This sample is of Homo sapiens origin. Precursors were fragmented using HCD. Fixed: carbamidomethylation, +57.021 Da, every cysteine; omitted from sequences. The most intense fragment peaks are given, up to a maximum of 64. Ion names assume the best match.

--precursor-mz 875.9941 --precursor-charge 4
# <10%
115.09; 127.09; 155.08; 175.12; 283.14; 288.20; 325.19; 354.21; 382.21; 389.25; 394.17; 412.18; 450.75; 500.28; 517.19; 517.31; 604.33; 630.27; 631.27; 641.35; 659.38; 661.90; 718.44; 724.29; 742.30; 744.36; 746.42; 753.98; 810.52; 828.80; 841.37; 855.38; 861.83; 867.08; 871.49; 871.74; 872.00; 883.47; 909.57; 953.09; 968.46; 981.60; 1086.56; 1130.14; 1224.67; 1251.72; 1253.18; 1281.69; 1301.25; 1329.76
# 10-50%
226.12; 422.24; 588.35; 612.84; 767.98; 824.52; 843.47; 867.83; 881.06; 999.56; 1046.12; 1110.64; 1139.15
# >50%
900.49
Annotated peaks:
mz,ion
175.12,y1
288.20,y2
389.25,y3
517.31,y4
588.35,y5
659.38,y6
746.42,y7
843.47,y8
422.24,y8²⁺
900.49,y9
450.75,y9²⁺
999.56,y10
500.28,y10²⁺
1224.67,y12
612.84,y12²⁺
1281.69,y13
641.35,y13²⁺
661.90,b12²⁺
718.44,b13²⁺
767.98,b14²⁺
824.52,b15²⁺
881.06,b16²⁺
909.57,b17²⁺
953.09,b18²⁺
981.60,b19²⁺
1046.12,b20²⁺
1110.64,b21²⁺
1139.15,b22²⁺
1251.72,b24²⁺
867.83,b25³⁺
883.47,y9-NH3
604.33,y12-NH3²⁺
1130.14,b22-H2O²⁺
871.49,precursor-H2O⁴⁺
871.74,precursor-NH3⁴⁺
127.09,GP-CO internal
155.08,GP internal
226.12,PQ internal
283.14,GPQ internal
325.19,PQV internal
382.21,GPQV internal
412.18,EGPQ internal
872.00,precursor-NH3⁴⁺ isotope
Best hit: SIRNPVSLVVTRLVILGSGEEGPQVGPSAAQTLR - very strong
Mods: none | Calculated mass: 3499.9475 Da | Precursor error: -0.0 ppm | Bond coverage: 21 of 33 | Protein match: A disintegrin and metalloproteinase with thrombospondin motifs 4 (ADAMTS4, O75173) | Location: 257-290 | Precursor neutral mass: 3499.947 Da | Order not fixed by the main ion series: S1-R12, P23-Q24